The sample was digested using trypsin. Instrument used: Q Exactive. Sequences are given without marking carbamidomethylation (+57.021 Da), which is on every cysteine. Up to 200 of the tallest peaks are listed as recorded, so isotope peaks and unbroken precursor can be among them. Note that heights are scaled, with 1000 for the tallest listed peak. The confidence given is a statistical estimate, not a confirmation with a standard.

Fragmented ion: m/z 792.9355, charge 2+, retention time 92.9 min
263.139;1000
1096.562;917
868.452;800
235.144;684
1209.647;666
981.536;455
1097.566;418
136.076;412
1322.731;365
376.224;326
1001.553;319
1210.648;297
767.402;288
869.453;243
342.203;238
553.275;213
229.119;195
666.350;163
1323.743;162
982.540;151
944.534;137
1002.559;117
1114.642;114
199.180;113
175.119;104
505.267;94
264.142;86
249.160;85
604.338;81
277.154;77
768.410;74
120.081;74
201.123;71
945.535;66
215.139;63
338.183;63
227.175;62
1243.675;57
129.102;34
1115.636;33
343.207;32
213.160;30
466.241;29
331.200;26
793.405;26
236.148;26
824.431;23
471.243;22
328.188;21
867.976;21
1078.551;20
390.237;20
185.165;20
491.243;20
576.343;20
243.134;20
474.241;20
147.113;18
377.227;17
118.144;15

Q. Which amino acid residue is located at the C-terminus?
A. R, arginine.

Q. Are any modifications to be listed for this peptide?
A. No.

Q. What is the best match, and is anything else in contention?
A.
1) VYLLDITTLSQYR	0.99

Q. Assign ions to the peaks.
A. b_2 = 263.139, y_9 = 1096.562, y_7 = 868.452, a_2 = 235.144, y_10 = 1209.647, y_8 = 981.536, y_9+i = 1097.566, immonium Y = 136.076, y_11 = 1322.731, b_3 = 376.224, y_10+i = 1210.648, y_6 = 767.402, y_7+i = 869.453, int. LLD = 342.203, y_4 = 553.275, int. LD = 229.119, y_5 = 666.350, y_11+i = 1323.743, y_8+i = 982.540, int. LL-CO = 199.180, y_1 = 175.119, int. YLLD = 505.267, b_2+i = 264.142, int. YL-CO = 249.160, b_5 = 604.338, int. YL = 277.154, y_6+i = 768.410, int. LS = 201.123, int. IT = 215.139, y_2 = 338.183, int. LL = 227.175, int. LLD+i = 343.207, y_3 = 466.241, a_2+i = 236.148, y_9-H2O = 1078.551, int. YLL = 390.237, a_5 = 576.343, b_3+i = 377.227

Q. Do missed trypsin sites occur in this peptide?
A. Zero missed sites.

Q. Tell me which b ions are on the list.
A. b2, b3 and b5.

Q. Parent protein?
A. Uncharacterized protein (LOC101245295, A0A3Q7IB42), residues 304 to 316.

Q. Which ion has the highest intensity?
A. That's b_2 at m/z 263.139, in other words the first 2 residues (VY), charge 1+.